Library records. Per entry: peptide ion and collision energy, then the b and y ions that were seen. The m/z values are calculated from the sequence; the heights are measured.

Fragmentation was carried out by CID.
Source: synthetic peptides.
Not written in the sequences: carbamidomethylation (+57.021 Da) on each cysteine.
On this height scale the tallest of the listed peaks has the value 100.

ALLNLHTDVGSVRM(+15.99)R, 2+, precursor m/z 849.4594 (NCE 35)
662.398 8 b_6
757.399 33 y_13 2+
820.446 92 y_7
878.473 100 b_8

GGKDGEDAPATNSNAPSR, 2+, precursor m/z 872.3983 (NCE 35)
358.172 7 b_4
359.204 9 y_3
430.241 4 y_4
507.752 2 y_10 2+
544.236 12 b_6
631.316 8 y_6
659.263 34 b_7
693.816 3 y_14 2+
730.300 26 b_8
745.359 9 y_7
815.377 10 y_16 2+
827.353 1 b_9
843.888 1 y_17 2+
846.406 12 y_8
898.390 4 b_10
917.444 4 y_9
999.438 4 b_11
1014.496 100 y_10
1085.533 65 y_11
1113.481 3 b_12
1200.513 23 b_13
1314.556 3 b_14
1329.603 3 y_13
1385.593 9 b_15
1386.624 19 y_14
1501.651 8 y_15

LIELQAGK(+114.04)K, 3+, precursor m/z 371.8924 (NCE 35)
147.113 1 y_1
227.175 33 b_2
259.158 2 y_4 2+
323.188 3 y_5 2+
356.218 6 b_3
379.730 3 y_6 2+
389.251 1 y_2
444.251 100 y_7 2+
446.272 12 y_3
469.302 3 b_4
500.793 50 y_8 2+
517.309 17 y_4
597.361 3 b_5
645.368 3 y_5

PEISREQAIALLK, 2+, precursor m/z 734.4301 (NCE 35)
227.103 4 b_2
260.197 13 y_2
340.187 4 b_3
356.685 1 b_6 2+
373.281 13 y_3
420.714 6 b_7 2+
427.219 1 b_4
444.318 18 y_4
456.233 27 b_8 2+
512.775 20 b_9 2+
548.293 100 b_10 2+
557.402 7 y_5
564.840 2 y_10 2+
583.320 8 b_5
604.835 31 b_11 2+
621.382 35 y_11 2+
628.439 7 y_6
661.377 7 b_12 2+
685.904 8 y_12 2+
712.362 15 b_6
756.498 8 y_7
840.421 15 b_7
885.540 3 y_8
911.458 20 b_8
1024.542 40 b_9
1041.641 1 y_9
1095.579 47 b_10
1128.674 3 y_10
1208.663 60 b_11
1241.758 2 y_11
1321.747 38 b_12

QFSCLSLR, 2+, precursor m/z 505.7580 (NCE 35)
175.119 26 y_1
244.663 5 y_4 2+
276.134 8 b_2
288.203 23 y_2
324.679 3 y_5 2+
363.166 7 b_3
368.195 13 y_6 2+
375.235 55 y_3
441.729 9 y_7 2+
488.319 100 y_4
636.281 5 b_5
648.350 8 y_5
723.313 3 b_6
735.382 20 y_6
836.397 6 b_7
882.450 3 y_7

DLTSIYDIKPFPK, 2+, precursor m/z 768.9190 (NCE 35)
229.118 4 b_2
244.166 8 y_2
330.166 5 b_3
391.234 2 y_3
417.198 3 b_4
488.287 37 y_4
504.282 7 y_8 2+
530.282 5 b_5
560.824 8 y_9 2+
604.340 24 y_10 2+
616.382 28 y_5
654.864 55 y_11 2+
693.345 6 b_6
711.406 20 y_12 2+
729.466 42 y_6
808.372 10 b_7
844.493 41 y_7
921.456 10 b_8
1007.556 100 y_8
1120.640 22 y_9
1146.604 1 b_10
1207.672 24 y_10
1293.672 10 b_11
1308.720 10 y_11

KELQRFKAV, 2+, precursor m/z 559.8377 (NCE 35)
189.123 2 y_2
258.145 2 b_2
317.218 2 y_3
371.229 3 b_3
401.732 1 b_6 2+
431.269 3 y_7 2+
464.287 5 y_4
465.780 100 b_7 2+
495.790 25 y_8 2+
501.298 62 b_8 2+
620.388 9 y_5
655.389 5 b_5
748.446 10 y_6
802.457 18 b_6
861.531 28 y_7
930.552 5 b_7
990.573 24 y_8

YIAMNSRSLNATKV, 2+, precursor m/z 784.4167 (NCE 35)
246.181 10 y_2
277.155 10 b_2
347.229 9 y_3
348.192 13 b_3
418.266 7 y_4
462.224 2 b_8 2+
532.309 9 y_5
545.304 4 y_10 2+
575.787 5 b_10 2+
593.275 2 b_5
610.824 10 y_11 2+
611.306 8 b_11 2+
645.393 4 y_6
646.343 60 y_12 2+
661.830 9 b_12 2+
702.885 7 y_13 2+
725.877 11 b_13 2+
732.425 7 y_7
836.408 12 b_7
888.526 4 y_8
923.440 7 b_8
975.558 13 y_9
1036.524 34 b_9
1089.601 14 y_10
1150.567 34 b_10
1220.642 8 y_11
1221.604 54 b_11
1291.679 20 y_12
1322.652 100 b_12

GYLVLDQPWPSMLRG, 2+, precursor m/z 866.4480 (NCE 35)
334.176 9 b_3
345.224 4 y_3
433.245 10 b_4
476.265 2 y_4
546.329 10 b_5
563.297 6 y_5
593.787 1 y_10 2+
650.329 2 y_11 2+
660.350 73 y_6
661.356 28 b_6
699.864 10 y_12 2+
756.406 7 y_13 2+
789.414 35 b_7
828.932 13 b_14 2+
837.937 2 y_14 2+
846.429 9 y_7
886.467 2 b_8
943.482 100 y_8
1071.540 27 y_9
1072.546 50 b_9
1169.599 6 b_10
1186.567 33 y_10
1256.631 2 b_11
1299.651 25 y_11
1387.672 5 b_12
1398.720 4 y_12
1500.755 4 b_13